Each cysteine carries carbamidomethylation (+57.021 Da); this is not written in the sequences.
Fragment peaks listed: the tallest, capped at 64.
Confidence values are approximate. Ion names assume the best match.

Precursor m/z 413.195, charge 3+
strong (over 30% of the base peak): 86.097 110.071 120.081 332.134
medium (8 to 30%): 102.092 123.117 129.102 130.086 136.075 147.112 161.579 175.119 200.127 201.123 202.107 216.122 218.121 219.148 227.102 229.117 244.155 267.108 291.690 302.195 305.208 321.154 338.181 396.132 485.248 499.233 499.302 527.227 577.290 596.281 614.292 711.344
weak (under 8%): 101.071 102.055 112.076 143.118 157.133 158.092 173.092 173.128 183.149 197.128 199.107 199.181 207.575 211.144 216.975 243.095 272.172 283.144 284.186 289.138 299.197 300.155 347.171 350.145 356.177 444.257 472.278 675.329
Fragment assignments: 175.12 = y1 +R, 338.18 = y2 +Y, 485.25 = y3 +F, 614.29 = y4 +E, 711.34 = y5 +P, 356.18 = y5(2+), 267.11 = b2 +HE, 207.58 = b3(2+) +M[+15.9949], 527.23 = b4 +L, 158.09 = y1-17, 321.15 = y2-17, 596.28 = y4-18, 347.17 = y5-18(2+), 350.15 = b3-64, 396.13 = b3-18, 499.23 = a4, 183.15 = int(LP-28), 199.11 = int(PE-28), 211.14 = int(LP), 227.10 = int(PE), 86.10 = immonium L/I, 102.06 = immonium E, 110.07 = immonium H, 120.08 = immonium F, 136.08 = immonium Y
Ranked matches:
1) HEM[+15.9949]LPEFYR | 99%
Formula: C56H80N14O16S
Calculated mass: 1236.5597 Da
Intensity explained: 57%
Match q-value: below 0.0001
Source protein: Cullin-associated NEDD8-dissociated protein 1 (cand1, Q802V5)
Protein's organism: Danio rerio
Residues the ladder does not order: H1-E2

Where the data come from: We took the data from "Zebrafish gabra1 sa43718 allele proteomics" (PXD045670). Sample organism: Danio rerio. Experimental condition: material: whole brain homogenate. Proteolysis: trypsin. Data were collected on Q Exactive.